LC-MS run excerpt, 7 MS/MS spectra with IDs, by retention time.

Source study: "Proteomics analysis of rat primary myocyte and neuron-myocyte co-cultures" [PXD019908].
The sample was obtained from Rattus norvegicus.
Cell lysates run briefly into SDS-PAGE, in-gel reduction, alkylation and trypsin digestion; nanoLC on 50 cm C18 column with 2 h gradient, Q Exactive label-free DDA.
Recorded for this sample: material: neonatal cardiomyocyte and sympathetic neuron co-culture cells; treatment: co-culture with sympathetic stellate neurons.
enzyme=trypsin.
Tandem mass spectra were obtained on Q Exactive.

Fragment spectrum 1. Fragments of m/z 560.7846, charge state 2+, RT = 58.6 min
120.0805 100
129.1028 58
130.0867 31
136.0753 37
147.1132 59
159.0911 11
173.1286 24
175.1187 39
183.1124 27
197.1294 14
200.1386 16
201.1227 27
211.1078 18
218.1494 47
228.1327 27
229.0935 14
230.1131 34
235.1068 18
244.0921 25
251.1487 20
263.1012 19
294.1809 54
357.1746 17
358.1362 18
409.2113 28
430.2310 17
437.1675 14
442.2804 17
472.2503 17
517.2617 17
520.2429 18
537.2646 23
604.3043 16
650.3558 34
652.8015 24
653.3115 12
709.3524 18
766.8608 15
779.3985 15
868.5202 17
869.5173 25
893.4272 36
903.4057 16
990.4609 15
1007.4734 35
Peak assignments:
y1: 147.11
y2: 294.18
y3: 409.21
y4: 537.26
y5: 650.36
y6: 779.40
y7: 893.43
y8: 1007.47
b2: 228.13
y1-H2O: 129.10
y1-NH3: 130.09
y4-NH3: 520.24
y8-NH3: 990.46
b2-NH3: 211.11
a2: 200.14
internal-NN: 229.09
internal-DF-CO: 235.11
internal-NE: 244.09
internal-DF: 263.10
internal-NEL: 357.17
internal-NNE: 358.14
Imm-F: 120.08
Best match: INNELQDFK
Match probability: 0.99
Formula: C49H77N13O17
Precursor error: -1.2 ppm
Explained intensity: 57%

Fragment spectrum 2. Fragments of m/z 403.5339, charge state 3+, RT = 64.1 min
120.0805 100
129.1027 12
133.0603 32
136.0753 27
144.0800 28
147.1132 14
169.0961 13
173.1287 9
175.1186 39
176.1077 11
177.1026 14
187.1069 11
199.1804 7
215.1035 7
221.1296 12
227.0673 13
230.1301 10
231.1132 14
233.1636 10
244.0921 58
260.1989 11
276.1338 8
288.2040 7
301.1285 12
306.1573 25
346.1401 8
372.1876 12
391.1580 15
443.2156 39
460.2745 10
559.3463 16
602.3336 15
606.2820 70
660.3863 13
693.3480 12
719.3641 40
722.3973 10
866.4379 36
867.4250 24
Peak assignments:
y1: 175.12
y2: 306.16
y3: 443.22
y4: 606.28
y5: 719.36
y6: 866.44
b2: 215.10
a2: 187.11
internal-DQ: 244.09
internal-QF: 276.13
internal-YH: 301.13
internal-DQF: 391.16
Imm-F: 120.08
Imm-Y: 136.08
Best match: VDQFLYHMR
Match probability: 0.99
Formula: C55H81N15O14S
Precursor error: -0.8 ppm
Explained intensity: 59%

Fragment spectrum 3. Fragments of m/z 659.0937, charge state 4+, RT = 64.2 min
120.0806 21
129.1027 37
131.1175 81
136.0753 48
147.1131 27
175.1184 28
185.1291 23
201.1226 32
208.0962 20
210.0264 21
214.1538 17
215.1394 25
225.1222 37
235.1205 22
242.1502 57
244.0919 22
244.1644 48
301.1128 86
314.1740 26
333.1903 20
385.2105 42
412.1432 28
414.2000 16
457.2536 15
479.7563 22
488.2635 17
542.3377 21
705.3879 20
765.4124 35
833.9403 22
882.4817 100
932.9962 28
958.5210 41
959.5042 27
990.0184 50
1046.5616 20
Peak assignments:
y1: 175.12
y7++: 488.26
y13++: 833.94
y14++: 882.48
y15++: 933.00
y16++: 990.02
y17++: 1046.56
b2: 242.15
b4: 414.20
b14++: 765.41
b2-NH3: 225.12
a2: 214.15
internal-QGD: 301.11
Imm-Y: 136.08
Best match: LQGDQINTPHNVLVEYQQRPQR
Match probability: 0.90
Formula: C113H181N37O36
Precursor error: -0.5 ppm
Explained intensity: 47%

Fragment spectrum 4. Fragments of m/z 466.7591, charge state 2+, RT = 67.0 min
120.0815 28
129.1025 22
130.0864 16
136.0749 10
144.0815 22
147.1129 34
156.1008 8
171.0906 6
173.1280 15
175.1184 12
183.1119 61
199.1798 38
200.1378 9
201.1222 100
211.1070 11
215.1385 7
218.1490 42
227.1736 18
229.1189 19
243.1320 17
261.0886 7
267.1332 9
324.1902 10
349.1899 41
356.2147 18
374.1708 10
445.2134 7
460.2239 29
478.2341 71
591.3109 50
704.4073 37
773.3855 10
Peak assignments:
y1: 147.11
y2: 218.15
y3: 349.19
y4: 478.23
y5: 591.31
y6: 704.41
b2: 229.12
y1-H2O: 129.10
y1-NH3: 130.09
y2-H2O: 200.14
y4-H2O: 460.22
b2-H2O: 211.11
b3-H2O: 324.19
a2: 201.12
internal-LI-CO: 199.18
internal-IE-CO: 215.14
internal-LI: 227.17
internal-IE: 243.13
internal-EM: 261.09
internal-IEMA: 445.21
Best match: EVLIEMAK
Match probability: 0.99
Formula: C41H73N9O13S
Precursor error: -1.3 ppm
Explained intensity: 74%

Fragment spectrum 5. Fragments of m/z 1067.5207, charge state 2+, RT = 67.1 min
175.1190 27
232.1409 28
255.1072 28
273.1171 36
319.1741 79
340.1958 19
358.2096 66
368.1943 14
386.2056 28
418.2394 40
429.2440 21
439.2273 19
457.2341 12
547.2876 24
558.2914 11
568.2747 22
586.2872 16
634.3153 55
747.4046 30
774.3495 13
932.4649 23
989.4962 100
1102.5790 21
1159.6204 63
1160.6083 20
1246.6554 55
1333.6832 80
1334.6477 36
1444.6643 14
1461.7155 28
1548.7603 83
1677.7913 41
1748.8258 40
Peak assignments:
y1: 175.12
y2: 232.14
y3: 319.17
y4: 418.24
y5: 547.29
y6: 634.32
y7: 747.40
y9: 932.46
y10: 989.50
y11: 1102.58
y12: 1159.62
y13: 1246.66
y14: 1333.68
y15: 1461.72
y16: 1548.76
y17: 1677.79
y18: 1748.83
b4: 273.12
b5: 386.21
b6: 457.23
b7: 586.29
b4-H2O: 255.11
b5-H2O: 368.19
b6-H2O: 439.23
b7-H2O: 568.27
a5: 358.21
a6: 429.24
a7: 558.29
Best match: AGSGIAESQSSGLGGQLSEVSGR
Match probability: 0.99
Formula: C85H144N28O36
Precursor error: -1.4 ppm
Explained intensity: 91%

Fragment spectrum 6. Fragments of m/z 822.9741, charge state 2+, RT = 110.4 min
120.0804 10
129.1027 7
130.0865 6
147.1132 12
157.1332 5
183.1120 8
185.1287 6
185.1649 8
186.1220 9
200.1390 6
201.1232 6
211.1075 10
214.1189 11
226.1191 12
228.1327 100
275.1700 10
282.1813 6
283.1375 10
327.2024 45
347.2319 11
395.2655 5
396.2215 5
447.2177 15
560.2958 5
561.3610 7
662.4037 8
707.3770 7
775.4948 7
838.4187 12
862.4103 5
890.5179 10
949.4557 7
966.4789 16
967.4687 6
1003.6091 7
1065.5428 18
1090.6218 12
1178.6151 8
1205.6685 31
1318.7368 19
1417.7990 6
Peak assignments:
y1: 147.11
y3: 347.23
y5: 561.36
y6: 662.40
y7: 775.49
y8: 890.52
y9: 1003.61
y10: 1090.62
y11: 1205.67
y12: 1318.74
y13: 1417.80
b2: 228.13
b3: 327.20
y1-H2O: 129.10
y1-NH3: 130.09
b2-NH3: 211.11
a2: 200.14
internal-SL-H2O: 183.11
internal-NV-CO: 186.12
internal-SL: 201.12
internal-NV: 214.12
Best match: INVIDSLDLTTLSIK
Match probability: 0.99
Formula: C73H129N17O25
Precursor error: -0.6 ppm
Explained intensity: 65%
Probable second peptide in the scan: LAGPQLVQMFIGDGAK/2 at m/z 822.94, with b2 185.13, y3 275.17, y5 447.22, y10 1065.54, y11 1178.62

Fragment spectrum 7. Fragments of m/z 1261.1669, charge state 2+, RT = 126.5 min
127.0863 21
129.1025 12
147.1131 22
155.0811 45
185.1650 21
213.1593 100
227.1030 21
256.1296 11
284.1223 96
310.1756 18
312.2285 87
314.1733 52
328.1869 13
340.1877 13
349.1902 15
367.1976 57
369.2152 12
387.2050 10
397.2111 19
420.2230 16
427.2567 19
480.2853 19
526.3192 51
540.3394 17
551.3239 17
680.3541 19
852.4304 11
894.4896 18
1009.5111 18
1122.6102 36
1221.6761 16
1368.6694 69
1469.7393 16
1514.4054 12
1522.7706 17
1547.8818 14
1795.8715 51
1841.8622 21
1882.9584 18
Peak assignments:
y1: 147.11
y3: 349.19
y4: 420.22
y14: 1469.74
y18: 1795.87
y19: 1882.96
b2: 213.16
b3: 312.23
b5: 526.32
y1-H2O: 129.10
a2: 185.17
internal-SPA: 256.13
internal-VVD: 314.17
internal-VDI: 328.19
internal-ISPA: 369.22
internal-IAAM: 387.21
internal-VVDI: 427.26
Best match: LVVVDISPAGTTPGSYLGNFIAAMK
Match probability: 0.90
Formula: C115H185N27O34S
Precursor error: -4.2 ppm
Explained intensity: 47%